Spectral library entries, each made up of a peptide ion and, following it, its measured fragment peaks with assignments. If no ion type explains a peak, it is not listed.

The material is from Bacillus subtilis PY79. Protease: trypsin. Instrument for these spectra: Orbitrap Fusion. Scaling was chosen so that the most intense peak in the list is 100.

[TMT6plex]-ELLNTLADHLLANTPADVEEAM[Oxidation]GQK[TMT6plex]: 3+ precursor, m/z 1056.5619
<pre>
#1 110.0716 → 41 (imm(H))
#2 223.1561 → 3 (HL-CO internal)
#3 225.0990 → 8 (DH-CO internal)
#4 230.1709 → 20 (cleaved tag)
#5 251.1511 → 3 (HL internal)
#6 253.0942 → 3 (DH internal)
#7 284.1252 → 11 (PAD internal)
#8 324.1316 → 3 (ADH internal)
#9 331.2192 → 3 (a1)
#10 359.2141 → 9 (b1)
#11 376.2772 → 18 (y1)
#12 472.2989 → 11 (b2)
#13 504.3368 → 4 (y2)
#14 512.2372 → 2 (PADVE internal)
#15 561.3581 → 13 (y3)
#16 585.3836 → 12 (b3)
#17 644.3954 → 10 (y4-CH4SO)
#18 699.4266 → 19 (b4)
#19 715.4331 → 12 (y5-CH4SO)
#20 772.4792 → 3 (a5)
#21 779.4312 → 3 (y5)
#22 782.4645 → 13 (b5-H2O)
#23 800.4749 → 35 (b5)
#24 844.4758 → 7 (y6-CH4SO)
#25 885.5635 → 2 (a6)
#26 895.5494 → 9 (b6-H2O)
#27 913.5594 → 21 (b6)
#28 973.5182 → 8 (y7-CH4SO)
#29 984.5966 → 19 (b7)
#30 1072.5864 → 8 (y8-CH4SO)
#31 1082.6025 → 6 (b8-NH3)
#32 1099.6233 → 100 (b8)
#33 1187.6139 → 4 (y9-CH4SO)
#34 1208.6877 → 39 (a9)
#35 1218.6772 → 6 (b9-H2O)
#36 1236.6819 → 61 (b9)
#37 1321.7727 → 9 (a10)
#38 1349.7684 → 17 (b10)
#39 1355.7053 → 16 (y11-CH4SO)
#40 1419.6997 → 3 (y11)
#41 1456.7482 → 4 (y12-CH4SO)
#42 1462.8530 → 10 (b11)
#43 1533.8898 → 2 (b12)
</pre>
Posterior probability: 99%

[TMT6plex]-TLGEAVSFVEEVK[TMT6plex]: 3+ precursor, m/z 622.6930
<pre>
#1 120.0812 → 45 (imm(F))
#2 201.1241 → 5 (VE-CO internal)
#3 207.1135 → 7 (SF-CO internal)
#4 219.1498 → 6 (FV-CO internal)
#5 229.1191 → 6 (VE internal)
#6 230.1710 → 20 (cleaved tag)
#7 231.0984 → 2 (EE-CO internal)
#8 235.1085 → 5 (SF internal)
#9 241.0828 → 3 (EE-H2O internal)
#10 247.1449 → 2 (FV internal)
#11 259.0935 → 3 (EE internal)
#12 331.2193 → 6 (b1)
#13 358.1623 → 2 (VEE internal)
#14 359.2505 → 2 (y1-NH3)
#15 376.2772 → 68 (y1)
#16 444.3037 → 8 (b2)
#17 473.3305 → 2 (a3)
#18 475.3460 → 46 (y2)
#19 501.3255 → 8 (b3)
#20 586.3789 → 7 (y3-H2O)
#21 602.3737 → 7 (a4)
#22 604.3892 → 34 (y3)
#23 630.3687 → 67 (b4)
#24 673.4114 → 8 (a5)
#25 683.3957 → 4 (b5-H2O)
#26 701.4060 → 100 (b5)
#27 715.4218 → 12 (y4-H2O)
#28 733.4324 → 55 (y4)
#29 772.4788 → 5 (a6)
#30 800.4745 → 39 (b6)
#31 832.5008 → 17 (y5)
#32 859.5107 → 4 (a7)
#33 869.4960 → 88 (b7-H2O)
#34 887.5063 → 54 (b7)
#35 979.5654 → 3 (y6)
#36 1006.5797 → 7 (a8)
#37 1016.5645 → 20 (b8-H2O)
#38 1034.5750 → 14 (b8)
#39 1066.6003 → 5 (y7)
#40 1133.6437 → 3 (b9)
</pre>
Posterior probability: 99%

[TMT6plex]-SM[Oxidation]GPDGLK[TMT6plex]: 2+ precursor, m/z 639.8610
<pre>
#1 230.1709 → 66 (cleaved tag)
#2 289.2083 → 14 (a1)
#3 317.2032 → 12 (b1)
#4 376.2769 → 29 (y1)
#5 400.2406 → 5 (b2-CH4SO)
#6 457.2624 → 5 (b3-CH4SO)
#7 489.3614 → 4 (y2)
#8 546.3832 → 52 (y3)
#9 607.8637 → 100 (parent-CH4SO++)
#10 661.4106 → 4 (y4)
#11 669.3428 → 34 (b5-CH4SO)
#12 726.3640 → 3 (b6-CH4SO)
#13 733.3409 → 5 (b5)
#14 758.4634 → 6 (y5)
#15 815.4857 → 10 (y6)
#16 839.4499 → 5 (b7-CH4SO)
#17 898.5220 → 11 (y7-CH4SO)
</pre>
Posterior probability: 99%

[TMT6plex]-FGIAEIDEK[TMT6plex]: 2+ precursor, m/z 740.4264
<pre>
#1 120.0807 → 5 (imm(F))
#2 230.1707 → 100 (cleaved tag)
#3 349.2447 → 15 (a1)
#4 376.2767 → 34 (y1)
#5 377.2397 → 18 (b1)
#6 406.2667 → 4 (a2)
#7 434.2614 → 42 (b2)
#8 487.3089 → 7 (y2-H2O)
#9 505.3199 → 54 (y2)
#10 519.3507 → 24 (a3)
#11 547.3458 → 33 (b3)
#12 590.3884 → 4 (a4)
#13 618.3832 → 22 (b4)
#14 620.3470 → 18 (y3)
#15 719.4315 → 14 (a5)
#16 733.4314 → 18 (y4)
#17 747.4261 → 43 (b5)
#18 832.5158 → 5 (a6)
#19 844.4637 → 4 (y5-H2O)
#20 860.5103 → 13 (b6)
#21 862.4745 → 13 (y5)
#22 933.5115 → 27 (y6)
#23 975.5369 → 39 (b7)
#24 1046.5948 → 4 (y7)
#25 1103.6165 → 21 (y8)
#26 1104.5880 → 8 (b8)
</pre>
Posterior probability: 99%

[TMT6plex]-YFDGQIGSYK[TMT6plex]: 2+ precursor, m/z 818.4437
<pre>
#1 230.1706 → 100 (cleaved tag)
#2 365.2396 → 15 (a1)
#3 376.2767 → 15 (y1)
#4 393.2348 → 24 (b1)
#5 512.3088 → 7 (a2)
#6 539.3409 → 9 (y2)
#7 540.3038 → 9 (b2)
#8 626.3734 → 7 (y3)
#9 655.3312 → 42 (b3)
#10 683.3953 → 20 (y4)
#11 712.3535 → 7 (b4)
#12 796.4799 → 10 (y5)
#13 812.4170 → 10 (a5)
#14 840.4118 → 16 (b5)
#15 925.5024 → 3 (a6)
#16 953.4968 → 4 (b6)
#17 981.5600 → 24 (y7)
#18 1010.5194 → 3 (b7)
#19 1079.5481 → 2 (b8-H2O)
#20 1096.5874 → 6 (y8)
#21 1243.6565 → 4 (y9)
</pre>
Posterior probability: 99%